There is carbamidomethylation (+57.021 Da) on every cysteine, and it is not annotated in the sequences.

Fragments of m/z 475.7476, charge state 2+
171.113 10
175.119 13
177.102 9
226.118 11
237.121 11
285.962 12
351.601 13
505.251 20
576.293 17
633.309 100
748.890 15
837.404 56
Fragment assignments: y1 = 175.119; y4 = 505.251; y5 = 576.293; y6 = 633.309; y8 = 837.404; b2 = 171.113
Call: LGFGAGLCR
Confidence: high, 99%
Chemical formula: C41H67N13O11S; Monoisotopic mass: 949.4804 Da; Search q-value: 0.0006

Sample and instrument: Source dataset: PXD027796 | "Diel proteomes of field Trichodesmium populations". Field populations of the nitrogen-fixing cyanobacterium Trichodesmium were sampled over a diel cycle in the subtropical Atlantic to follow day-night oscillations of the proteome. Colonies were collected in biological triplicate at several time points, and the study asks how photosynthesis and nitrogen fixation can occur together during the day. Recorded for this sample: organism: Trichodesmium; material: colonies of mixed morphology; setting: open ocean surface, subtropical Atlantic; extract: SDS protein extract, tryptic digest. The proteins underwent trypsin digestion. The instrument used was Q Exactive HF.